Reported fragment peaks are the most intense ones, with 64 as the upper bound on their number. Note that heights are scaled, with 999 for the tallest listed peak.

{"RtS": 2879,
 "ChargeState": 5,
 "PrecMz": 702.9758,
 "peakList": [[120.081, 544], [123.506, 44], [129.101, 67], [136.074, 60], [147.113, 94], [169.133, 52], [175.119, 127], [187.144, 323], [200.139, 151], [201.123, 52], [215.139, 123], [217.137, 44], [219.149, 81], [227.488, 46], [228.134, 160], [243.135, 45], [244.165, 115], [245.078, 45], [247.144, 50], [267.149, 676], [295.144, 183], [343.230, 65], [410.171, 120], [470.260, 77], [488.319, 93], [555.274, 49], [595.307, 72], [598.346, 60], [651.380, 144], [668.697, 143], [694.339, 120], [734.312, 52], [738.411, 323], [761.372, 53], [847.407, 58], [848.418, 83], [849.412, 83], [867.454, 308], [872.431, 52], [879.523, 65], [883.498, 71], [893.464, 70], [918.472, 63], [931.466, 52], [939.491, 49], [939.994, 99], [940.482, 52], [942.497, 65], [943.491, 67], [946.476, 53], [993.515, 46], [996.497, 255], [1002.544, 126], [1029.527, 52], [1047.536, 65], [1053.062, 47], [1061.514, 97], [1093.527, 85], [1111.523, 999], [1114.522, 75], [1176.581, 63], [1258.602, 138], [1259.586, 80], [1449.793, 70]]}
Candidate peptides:
1) TILPHDPTADVFVTPAEEKPVEIQWVKPEPK - 0.90
Modifications: none
Chemical formula: C163H252N38O48
Calculated monoisotopic mass: 3509.8446 Da
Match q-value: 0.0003
Protein match: Ribosome biogenesis protein BRX1 homolog (BRIX1, Q3SZZ0)
Protein's organism: Bos taurus
Peak assignments:
120.08  imm(F)
129.10  y(1)-H2O
147.11  y(1)
187.14  a(2)
215.14  b(2)
244.17  y(2)
470.26  y(4)
555.27  internal PAEEK
598.35  y(5)
668.70  y(17)^3+
883.50  y(7)
1002.54  y(17)^2+
1029.53  y(27)^3+
1053.06  y(18)^2+
1061.51  b(10)
1449.79  y(12)
Probable co-eluting peptide: FFDEESYSLLR/2 at m/z 703.33, with y(1) 175.12, b(2) 295.14, b(3) 410.17, y(4) 488.32, y(5) 651.38, y(6) 738.41, y(7) 867.45, y(8) 996.50, y(9) 1111.52

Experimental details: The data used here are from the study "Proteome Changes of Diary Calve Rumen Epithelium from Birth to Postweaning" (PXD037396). The sample under study is from Bos taurus. Recorded for this sample: strain: Holstein; material: rumen epithelium. The peptides come from proteins digested with trypsin. How were the spectra acquired? On Q Exactive HF, using HCD.